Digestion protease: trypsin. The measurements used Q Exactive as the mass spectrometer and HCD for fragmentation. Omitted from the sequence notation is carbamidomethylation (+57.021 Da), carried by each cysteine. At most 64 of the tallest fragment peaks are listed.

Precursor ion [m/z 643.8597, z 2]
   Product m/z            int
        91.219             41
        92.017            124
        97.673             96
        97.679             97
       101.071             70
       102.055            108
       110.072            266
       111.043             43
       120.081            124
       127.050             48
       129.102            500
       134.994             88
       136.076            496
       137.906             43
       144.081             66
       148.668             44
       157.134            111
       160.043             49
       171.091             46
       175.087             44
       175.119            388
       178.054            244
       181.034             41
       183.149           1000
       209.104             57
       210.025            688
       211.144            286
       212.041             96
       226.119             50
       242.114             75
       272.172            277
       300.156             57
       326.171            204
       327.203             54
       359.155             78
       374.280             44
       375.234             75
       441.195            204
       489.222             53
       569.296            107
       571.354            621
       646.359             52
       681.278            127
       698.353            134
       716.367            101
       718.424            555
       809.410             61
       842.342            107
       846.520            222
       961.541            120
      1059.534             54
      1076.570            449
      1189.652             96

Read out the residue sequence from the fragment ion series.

The 2+ precursor at m/z 643.8597 corresponds to a neutral mass of 1285.705 Da.

y series, read from the C-terminus, beginning at water plus a proton (19.018):
y1 175.119: +156.101 = R
y3 375.234: +200.115 = a gap that fits L/I + S, or T + V (order open)
y5 571.354: +196.120 = a gap that fits P + V (order open)
y6 718.424: +147.070 = F
y7 846.520: +128.096 = K
y8 961.541: +115.021 = D
y9 1076.570: +115.029 = D
y10 1189.652: +113.082 = L/I
Between the last y ion and the whole peptide (MH+): 97.06 = P

b series, read from the N-terminus, starting from a proton (1.007):
b2 211.144: +210.137 = a gap that fits L/I + P (order open)
b3 326.171: +115.027 = D
b4 441.195: +115.024 = D
b5 569.296: +128.101 = K
b6 716.367: +147.071 = F

Together the steps give PLDDKF[196.120 Da][200.115 Da]R, with each open stretch written as its mass. Mass does not tell L from I, so L stands for either.

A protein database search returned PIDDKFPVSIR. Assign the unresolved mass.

The gap of 196.120 is PV, calculated 196.121.
The gap of 200.115 is SI, calculated 200.116.
The whole peptide comes to 1285.703 Da, against 1285.705 measured.

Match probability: 99%
Annotation: {"a2": 183.149, "y5": 571.354, "y6": 718.424, "y9": 1076.570, "y1": 175.119, "b2": 211.144, "y7": 846.520, "b4": 441.195, "b3": 326.171, "b6-18": 698.353, "immonium F": 120.081, "y8": 961.541, "b5": 569.296, "b6": 716.367, "y10": 1189.652, "internal DDK": 359.155, "y3": 375.234, "y9-17": 1059.534}